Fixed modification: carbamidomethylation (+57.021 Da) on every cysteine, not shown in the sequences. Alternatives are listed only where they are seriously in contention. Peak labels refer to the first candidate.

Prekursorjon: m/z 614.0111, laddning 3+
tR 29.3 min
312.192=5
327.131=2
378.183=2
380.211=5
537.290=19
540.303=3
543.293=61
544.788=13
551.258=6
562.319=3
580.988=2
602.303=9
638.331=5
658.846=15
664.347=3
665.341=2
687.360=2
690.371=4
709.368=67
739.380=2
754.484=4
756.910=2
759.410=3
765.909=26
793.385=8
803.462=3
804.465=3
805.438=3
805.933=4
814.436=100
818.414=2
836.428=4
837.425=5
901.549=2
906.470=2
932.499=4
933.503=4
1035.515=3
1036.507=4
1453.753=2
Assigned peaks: 759.410: y6, 380.211: y6²⁺, 544.788: y9²⁺ +ITD, 602.303: y10²⁺ +D, 658.846: y11²⁺ +L, 709.368: y12²⁺ +T, 765.909: y13²⁺ +L, 814.436: y14²⁺ +P, 543.293: y14³⁺, 580.988: y15³⁺ +L, 756.910: y13-H2O²⁺, 805.438: y14-H2O²⁺, 312.192: int(PLT), 540.303: int(PLTLD), 805.933: y14-H2O²⁺ 13C
ID: VLPLTLDITDREAVER (confidence 90%)
Modified residues: none
Elemental formula: C80H138N22O27
Explained intensity: 76%
Backbone bonds with an ion: 8 of 15
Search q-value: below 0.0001
Measured neutral mass: 1839.011 Da
Stretches of unproven order: I8-D10, R11-R16

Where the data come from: organism=Myxococcus xanthus DK 1622. Recorded for this sample: strain: DK1622 background; material: cells. The digestion used trypsin. MS/MS on Orbitrap Exploris 480, fragmentation by HCD.